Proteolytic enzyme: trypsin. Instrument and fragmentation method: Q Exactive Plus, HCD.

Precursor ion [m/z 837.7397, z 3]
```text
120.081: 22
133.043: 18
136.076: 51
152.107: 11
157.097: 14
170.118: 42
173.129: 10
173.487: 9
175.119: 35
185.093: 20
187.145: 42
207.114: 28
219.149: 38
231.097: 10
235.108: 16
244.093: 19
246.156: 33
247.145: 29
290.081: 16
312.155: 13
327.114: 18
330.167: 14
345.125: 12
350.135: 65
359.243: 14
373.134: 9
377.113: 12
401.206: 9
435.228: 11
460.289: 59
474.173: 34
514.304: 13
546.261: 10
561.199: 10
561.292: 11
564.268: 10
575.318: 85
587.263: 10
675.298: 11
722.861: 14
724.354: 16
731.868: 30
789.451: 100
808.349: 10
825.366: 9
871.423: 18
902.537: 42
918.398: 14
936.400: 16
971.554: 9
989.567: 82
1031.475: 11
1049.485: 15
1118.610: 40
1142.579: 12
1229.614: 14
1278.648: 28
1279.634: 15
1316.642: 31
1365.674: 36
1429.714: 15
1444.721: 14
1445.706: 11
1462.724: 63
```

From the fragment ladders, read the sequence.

Since the precursor at m/z 837.7397 has charge 3+, its neutral mass is 2510.197 Da.

Reading the y ions from the C-terminus, with water plus a proton (19.018) as the start:
y1 175.119: +156.101 = R
y2 246.156: +71.037 = A
y3 359.243: +113.087 = L/I
y4 460.289: +101.046 = T
y5 575.318: +115.029 = D
y ion 789.451: +214.133 = a gap that could be L/I + T
y ion 902.537: +113.086 = L/I
y ion 989.567: +87.030 = S
y ion 1118.610: +129.043 = E
y ion 1278.648: +160.038 = C(+57.02)
y ion 1365.674: +87.026 = S
y ion 1462.724: +97.050 = P
From the end of the y ladder to the whole peptide (MH+): 1048.48 = an open gap

Beginning at a proton (1.007), read the b ions from the N-terminus:
b2 235.108: +234.101 = a gap that could be A + Y, or F + S, or H + P
b3 350.135: +115.027 = D
b5 564.268: +214.133 = a gap that could be L/I + T
b7 808.349: +244.081 = a gap that could be D + E, or M(+15.99) + P
b8 936.400: +128.051 = Q
b9 1049.485: +113.085 = L/I

Putting the steps together: {234.101}D{214.133}{244.081}QLPSC[+57.0215]ESL{214.133}DTLAR. This is not a full sequence. Each L may be isoleucine.

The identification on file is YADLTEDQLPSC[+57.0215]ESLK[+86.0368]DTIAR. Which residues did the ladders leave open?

- YA: calculated 234.100, observed 234.101
- LT: calculated 214.132, observed 214.133
- ED: calculated 244.070, observed 244.081
- K[+86.0368]: calculated 214.132, observed 214.133
Peptide mass: 2510.185 Da (calculated).

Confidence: strong
Assigned peaks:
  175.119 y1
  246.156 y2
  359.243 y3
  460.289 y4
  575.318 y5
  789.451 y6
  902.537 y7
  989.567 y8
  1118.610 y9
  1278.648 y10
  1365.674 y11
  1462.724 y12
  731.868 y12++
  235.108 b2
  350.135 b3
  564.268 b5
  808.349 b7
  936.400 b8
  1049.485 b9
  971.554 y8-H2O
  1444.721 y12-H2O
  1445.706 y12-NH3
  722.861 y12-H2O++
  546.261 b5-H2O
  675.298 b6-H2O
  918.398 b8-H2O
  1031.475 b9-H2O
  207.114 a2
  157.097 int(PS-CO)
  185.093 int(PS)
  231.097 int(TE)
  244.093 int(DQ)
  290.081 int(C[+57.0215]E)
  327.114 int(PSC[+57.0215]-H2O)
  330.167 int(K[+86.0368]D)
  345.125 int(PSC[+57.0215])
  373.134 int(EDQ)
  377.113 int(SC[+57.0215]E)
  401.206 int(ADLT)
  561.199 int(PSC[+57.0215]ES)
  133.043 immonium C(cam)
  136.076 immonium Y